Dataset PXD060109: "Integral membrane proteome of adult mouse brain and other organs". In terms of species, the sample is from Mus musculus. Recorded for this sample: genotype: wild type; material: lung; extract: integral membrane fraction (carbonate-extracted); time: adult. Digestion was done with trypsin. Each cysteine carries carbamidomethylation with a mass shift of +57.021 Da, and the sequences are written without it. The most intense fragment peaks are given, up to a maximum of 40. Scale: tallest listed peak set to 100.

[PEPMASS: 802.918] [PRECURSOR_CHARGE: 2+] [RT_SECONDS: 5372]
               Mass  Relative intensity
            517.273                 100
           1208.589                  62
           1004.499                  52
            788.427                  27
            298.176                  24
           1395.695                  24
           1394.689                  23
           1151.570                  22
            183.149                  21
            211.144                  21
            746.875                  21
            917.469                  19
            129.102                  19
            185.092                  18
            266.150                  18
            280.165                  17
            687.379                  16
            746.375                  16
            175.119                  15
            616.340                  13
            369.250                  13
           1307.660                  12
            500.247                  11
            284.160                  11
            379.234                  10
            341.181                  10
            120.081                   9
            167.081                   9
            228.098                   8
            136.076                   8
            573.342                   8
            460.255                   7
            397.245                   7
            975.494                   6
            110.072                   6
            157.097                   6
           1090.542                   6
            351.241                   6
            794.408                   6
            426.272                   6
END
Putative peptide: LPSVGFSETAVPGSTR
Conf.: near certain, 99%
Next best: -
Calculated monoisotopic mass: 1603.8206 Da
Intensity explained: 91%
Neutral mass: 1603.821 Da
Order taken from the database: P12-T15
Peak annotations:
m/z 120.081: imm F
m/z 129.102: internal VG-CO
m/z 157.097: internal VG
m/z 167.081: internal PS-H2O
m/z 175.119: y1
m/z 183.149: a2
m/z 185.092: internal PS
m/z 211.144: b2
m/z 266.150: internal PSV-H2O
m/z 280.165: b3-H2O
m/z 284.160: internal PSV
m/z 298.176: b3
m/z 341.181: internal PSVG
m/z 369.250: a4
m/z 379.234: b4-H2O
m/z 397.245: b4
m/z 500.247: y5-NH3
m/z 517.273: y5
m/z 616.340: y6
m/z 687.379: y7
m/z 746.375: y15++
m/z 746.875: y15++ M+1
m/z 788.427: y8
m/z 794.408: precursor-NH3++
m/z 917.469: y9
m/z 1004.499: y10
m/z 1151.570: y11
m/z 1208.589: y12
m/z 1307.660: y13
m/z 1394.689: y14
m/z 1395.695: y14 M+1